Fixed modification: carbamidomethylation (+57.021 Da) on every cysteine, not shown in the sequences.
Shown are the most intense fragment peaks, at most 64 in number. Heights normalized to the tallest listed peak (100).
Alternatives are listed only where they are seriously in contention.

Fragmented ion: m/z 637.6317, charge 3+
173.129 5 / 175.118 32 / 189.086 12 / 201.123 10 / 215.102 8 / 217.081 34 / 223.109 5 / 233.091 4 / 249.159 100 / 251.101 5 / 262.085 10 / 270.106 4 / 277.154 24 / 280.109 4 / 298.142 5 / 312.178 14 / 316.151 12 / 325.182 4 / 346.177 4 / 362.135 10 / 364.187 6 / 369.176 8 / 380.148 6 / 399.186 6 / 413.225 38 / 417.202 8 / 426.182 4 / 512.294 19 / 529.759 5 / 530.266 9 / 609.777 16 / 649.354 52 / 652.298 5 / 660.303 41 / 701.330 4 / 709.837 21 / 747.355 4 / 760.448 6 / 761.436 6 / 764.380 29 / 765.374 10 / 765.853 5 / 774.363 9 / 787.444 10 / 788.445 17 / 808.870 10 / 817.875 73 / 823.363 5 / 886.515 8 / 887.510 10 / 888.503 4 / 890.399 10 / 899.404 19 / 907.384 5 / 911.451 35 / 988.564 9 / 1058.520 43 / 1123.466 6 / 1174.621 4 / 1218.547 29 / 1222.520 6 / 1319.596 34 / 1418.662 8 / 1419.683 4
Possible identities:
1. IYSEVTCFFDHVTHR, 99%
Calculated monoisotopic mass: 1909.8781 Da
Share of listed intensity explained: 83%
Backbone bonds with an ion: 14 of 14
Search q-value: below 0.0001
Source protein: Alpha-mannosidase 2 (MAN2A1, Q16706)
Observed mass: 1909.873 Da
Stretches of unproven order: none
What each peak is:
* 249.159 = a2
* 817.875 = y13++
* 649.354 = y5
* 1058.520 = y8
* 660.303 = y10++
* 413.225 = y3
* 911.451 = y7
* 217.081 = internal SE
* 1319.596 = y10
* 175.118 = y1
* 764.380 = y6
* 1218.547 = y9
* 277.154 = b2
* 709.837 = y11++
* 899.404 = y14++
* 512.294 = y4
* 609.777 = y9++
* 312.178 = y2
* 189.086 = internal SE-CO
* 316.151 = internal SEV
* 362.135 = internal YSE-H2O
* 262.085 = internal TC
* 890.399 = y14-H2O++
* 201.123 = internal VT
* 808.870 = y13-H2O++
* 774.363 = y12++
* 1418.662 = y11
* 380.148 = internal YSE
* 364.187 = b3
* 223.109 = internal YS-CO
* 173.129 = internal VT-CO
* 765.853 = y12-NH3++
* 251.101 = internal YS
* 529.759 = y8++
* 298.142 = internal SEV-H2O
* 325.182 = y5++
* 701.330 = y11-NH3++
* 747.355 = y6-NH3
* 233.091 = internal YS-H2O
* 346.177 = b3-H2O

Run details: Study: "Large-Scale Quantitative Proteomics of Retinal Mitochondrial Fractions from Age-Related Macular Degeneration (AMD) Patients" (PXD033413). The material is from Homo sapiens. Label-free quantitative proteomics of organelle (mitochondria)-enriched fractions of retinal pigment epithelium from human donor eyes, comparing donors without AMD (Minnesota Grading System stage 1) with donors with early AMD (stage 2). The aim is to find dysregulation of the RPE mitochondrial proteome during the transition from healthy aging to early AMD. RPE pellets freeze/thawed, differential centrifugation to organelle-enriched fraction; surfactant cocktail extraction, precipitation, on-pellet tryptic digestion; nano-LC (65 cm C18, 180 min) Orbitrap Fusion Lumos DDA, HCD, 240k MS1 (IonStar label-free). Recorded for this sample: material: retinal pigment epithelium, organelle-enriched fraction; clinical group: no AMD (Minnesota Grading System stage 1). Protease used: trypsin. The mass spectrometer was Orbitrap Fusion Lumos.